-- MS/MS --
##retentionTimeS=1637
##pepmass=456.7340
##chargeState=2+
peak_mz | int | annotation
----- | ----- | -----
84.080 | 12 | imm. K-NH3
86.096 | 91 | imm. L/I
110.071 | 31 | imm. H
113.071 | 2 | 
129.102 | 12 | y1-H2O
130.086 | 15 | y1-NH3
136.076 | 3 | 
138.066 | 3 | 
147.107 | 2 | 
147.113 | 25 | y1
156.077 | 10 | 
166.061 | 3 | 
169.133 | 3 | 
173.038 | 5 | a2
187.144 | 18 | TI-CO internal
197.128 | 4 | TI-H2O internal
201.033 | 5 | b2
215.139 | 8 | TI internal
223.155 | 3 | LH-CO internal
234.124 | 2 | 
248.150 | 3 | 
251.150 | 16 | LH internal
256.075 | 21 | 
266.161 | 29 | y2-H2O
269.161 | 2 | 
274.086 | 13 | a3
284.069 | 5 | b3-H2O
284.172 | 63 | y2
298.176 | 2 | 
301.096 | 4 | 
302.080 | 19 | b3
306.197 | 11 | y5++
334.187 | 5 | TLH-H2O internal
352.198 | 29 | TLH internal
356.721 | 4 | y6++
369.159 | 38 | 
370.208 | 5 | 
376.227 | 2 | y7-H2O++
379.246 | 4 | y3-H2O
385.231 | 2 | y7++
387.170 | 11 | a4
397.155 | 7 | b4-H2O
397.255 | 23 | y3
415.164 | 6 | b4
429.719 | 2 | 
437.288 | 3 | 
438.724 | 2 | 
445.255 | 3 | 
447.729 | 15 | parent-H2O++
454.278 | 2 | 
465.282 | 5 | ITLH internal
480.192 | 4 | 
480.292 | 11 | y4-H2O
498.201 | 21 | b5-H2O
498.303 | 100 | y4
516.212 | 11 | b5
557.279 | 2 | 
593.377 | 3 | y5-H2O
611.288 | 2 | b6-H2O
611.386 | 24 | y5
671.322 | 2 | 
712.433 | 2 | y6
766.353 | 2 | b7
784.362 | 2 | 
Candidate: C[Pyro-carbamidomethyl]GTITLHK (0.90)
PTMs: cyclised carbamidomethylation on C1; Theoretical neutral mass: 911.4535 Da; Matched intensity: 84%; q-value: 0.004; Precursor neutral mass: 911.453 Da; Order not fixed by the main ion series: none

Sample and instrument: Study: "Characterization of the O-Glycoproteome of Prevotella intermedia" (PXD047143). organism=Prevotella intermedia ATCC 25611 = DSM 20706. Conditions of this sample: strain: ATCC 25611. The peptides come from proteins digested with trypsin. The measurements were made on Orbitrap Fusion Lumos.